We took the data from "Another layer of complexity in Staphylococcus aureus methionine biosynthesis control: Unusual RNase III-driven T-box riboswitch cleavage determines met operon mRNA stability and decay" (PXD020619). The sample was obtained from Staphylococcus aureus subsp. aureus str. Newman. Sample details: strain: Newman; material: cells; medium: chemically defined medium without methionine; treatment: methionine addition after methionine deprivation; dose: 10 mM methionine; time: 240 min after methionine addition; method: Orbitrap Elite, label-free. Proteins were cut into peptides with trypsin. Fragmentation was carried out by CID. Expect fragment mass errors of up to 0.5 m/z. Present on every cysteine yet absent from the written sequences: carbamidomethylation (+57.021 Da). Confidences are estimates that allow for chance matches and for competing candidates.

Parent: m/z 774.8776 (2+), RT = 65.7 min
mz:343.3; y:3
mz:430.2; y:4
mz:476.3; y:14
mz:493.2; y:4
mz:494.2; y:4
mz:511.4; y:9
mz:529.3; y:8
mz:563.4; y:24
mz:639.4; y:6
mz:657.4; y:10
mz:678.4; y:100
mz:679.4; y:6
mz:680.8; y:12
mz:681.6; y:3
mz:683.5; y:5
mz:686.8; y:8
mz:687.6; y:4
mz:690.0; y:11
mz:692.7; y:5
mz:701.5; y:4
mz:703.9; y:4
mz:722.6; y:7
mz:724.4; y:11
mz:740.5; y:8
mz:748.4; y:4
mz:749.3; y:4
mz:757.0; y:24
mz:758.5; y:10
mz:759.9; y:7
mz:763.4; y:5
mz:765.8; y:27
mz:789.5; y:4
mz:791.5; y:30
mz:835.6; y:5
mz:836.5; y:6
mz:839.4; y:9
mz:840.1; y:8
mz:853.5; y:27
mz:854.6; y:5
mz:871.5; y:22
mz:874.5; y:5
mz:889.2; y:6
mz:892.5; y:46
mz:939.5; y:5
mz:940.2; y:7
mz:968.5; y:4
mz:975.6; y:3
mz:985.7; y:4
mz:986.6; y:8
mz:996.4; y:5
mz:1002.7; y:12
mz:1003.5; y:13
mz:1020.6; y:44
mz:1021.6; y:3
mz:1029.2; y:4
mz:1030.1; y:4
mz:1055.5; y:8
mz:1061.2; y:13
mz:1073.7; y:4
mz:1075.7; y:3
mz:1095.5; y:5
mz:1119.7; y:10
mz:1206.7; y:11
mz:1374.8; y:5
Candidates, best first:
1. GIGDSVQTLN[+0.9840]SSVDR: 0.99
Mods: deamidation on N10; Monoisotopic mass: 1547.7427 Da; Precursor error: -1.3 ppm; Matched intensity: 70%; Cleavages seen: 10 of 14; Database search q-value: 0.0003; Residues the ladder does not order: G1-I2, G3-D4, S12-D14
Marked peaks: y4 = 476.3, y5 +S = 563.4, y6 +N[+0.9840] = 678.4, y7 +L = 791.5, y8 +T = 892.5, y9 +Q = 1020.6, y10 +V = 1119.7, y11 +S = 1206.7, y13^2 +GD = 690.0, b4 = 343.3, b5 +S = 430.2, b6 +V = 529.3, b7 +Q = 657.4, b8 +T = 758.5, b9 +L = 871.5, b10 +N[+0.9840] = 986.6, b11 +S = 1073.7, b14 +SVD = 1374.8, y8-H2O = 874.5, y9-H2O = 1002.7, y9-NH3 = 1003.5, b6-H2O = 511.4, b7-H2O = 639.4, b8-H2O = 740.5, b9-H2O = 853.5, b10-H2O = 968.5, b11-H2O = 1055.5, p-H2O^2 = 765.8, y6+i = 679.4, y9+i = 1021.6